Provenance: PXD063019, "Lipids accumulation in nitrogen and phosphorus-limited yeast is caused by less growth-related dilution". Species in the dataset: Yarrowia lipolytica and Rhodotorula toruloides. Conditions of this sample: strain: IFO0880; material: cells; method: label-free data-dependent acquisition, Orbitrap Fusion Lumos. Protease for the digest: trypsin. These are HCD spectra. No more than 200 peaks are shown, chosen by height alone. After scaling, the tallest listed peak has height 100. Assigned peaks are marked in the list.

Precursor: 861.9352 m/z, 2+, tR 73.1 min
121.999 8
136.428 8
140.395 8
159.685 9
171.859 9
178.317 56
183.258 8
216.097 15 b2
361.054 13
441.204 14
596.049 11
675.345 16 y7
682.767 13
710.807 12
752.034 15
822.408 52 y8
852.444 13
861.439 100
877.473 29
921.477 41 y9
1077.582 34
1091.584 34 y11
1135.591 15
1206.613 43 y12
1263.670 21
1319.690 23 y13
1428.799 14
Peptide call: TNSTLDGLVFSGGIGER [0.90]
Chemical formula: C73H119N21O27 | Theoretical neutral mass: 1721.8584 Da | Precursor error: -1.5 ppm | Matched intensity: 35% | Cleavages seen: 7 of 16 | Neutral mass: 1721.856 Da | Order not shown by the fragments: T1-N2, S3-T4, G7-L8, S11-R17